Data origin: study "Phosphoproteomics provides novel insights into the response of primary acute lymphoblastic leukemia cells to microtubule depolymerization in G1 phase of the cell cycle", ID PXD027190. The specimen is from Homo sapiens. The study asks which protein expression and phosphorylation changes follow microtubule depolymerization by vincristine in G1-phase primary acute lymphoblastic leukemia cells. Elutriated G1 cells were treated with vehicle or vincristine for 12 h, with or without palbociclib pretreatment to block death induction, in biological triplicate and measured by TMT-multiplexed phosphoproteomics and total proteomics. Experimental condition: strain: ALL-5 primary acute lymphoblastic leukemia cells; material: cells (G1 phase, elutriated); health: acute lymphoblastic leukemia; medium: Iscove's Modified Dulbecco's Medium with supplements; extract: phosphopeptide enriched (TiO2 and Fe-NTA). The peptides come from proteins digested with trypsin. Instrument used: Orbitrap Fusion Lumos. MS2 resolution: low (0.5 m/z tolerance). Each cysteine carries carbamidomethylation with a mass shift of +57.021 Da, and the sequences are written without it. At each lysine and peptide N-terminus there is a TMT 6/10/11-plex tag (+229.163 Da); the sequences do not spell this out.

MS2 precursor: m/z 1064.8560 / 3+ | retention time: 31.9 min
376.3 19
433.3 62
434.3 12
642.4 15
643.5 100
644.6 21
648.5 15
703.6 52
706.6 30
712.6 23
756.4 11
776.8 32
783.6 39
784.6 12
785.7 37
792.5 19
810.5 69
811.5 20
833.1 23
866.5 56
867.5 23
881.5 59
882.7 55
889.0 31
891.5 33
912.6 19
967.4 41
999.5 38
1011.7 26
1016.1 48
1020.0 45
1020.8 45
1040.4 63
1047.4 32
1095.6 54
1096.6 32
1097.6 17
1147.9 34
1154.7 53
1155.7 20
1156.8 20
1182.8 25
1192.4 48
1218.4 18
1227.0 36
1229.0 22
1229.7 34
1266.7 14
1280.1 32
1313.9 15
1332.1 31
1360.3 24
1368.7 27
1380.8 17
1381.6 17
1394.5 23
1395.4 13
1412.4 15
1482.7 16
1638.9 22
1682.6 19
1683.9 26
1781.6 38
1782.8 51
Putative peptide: ICSIYTQSGENSLVQEGSEAS[Phospho]PIGK
Assignment confidence: 99%
Molecular formula: C127[13C]8H221N32[15N]2O50PS | Precursor mass error: -0.0 ppm | Share of listed intensity explained: 57% | From protein: Ribosomal biogenesis protein LAS1L (LAS1L, Q9Y4W2) | Position in protein: 503-527
Peak labels:
376.3 → y1
433.3 → y2
434.3 → y2 isotope
642.4 → y10^2+
643.5 → y4
644.6 → y4 isotope
703.6 → b4
706.6 → y11^2+
712.6 → y5-98
783.6 → y6-98
784.6 → y6-98 isotope
785.7 → b12^2+
792.5 → y5-18
810.5 → y5
811.5 → y5 isotope
833.1 → b13-18^2+
866.5 → b5
867.5 → b5 isotope
881.5 → y6
891.5 → b14^2+
912.6 → y7-98
1020.0 → b16^2+
1095.6 → b7
1096.6 → b7 isotope
1097.6 → y8
1154.7 → y9
1155.7 → y9 isotope
1156.8 → b19^2+
1182.8 → b8
1192.4 → b20^2+
1266.7 → b21-18^2+ or y10-17
1313.9 → y11-98
1360.3 → b24-98^2+
1368.7 → b10
1380.8 → b23^2+
1482.7 → b11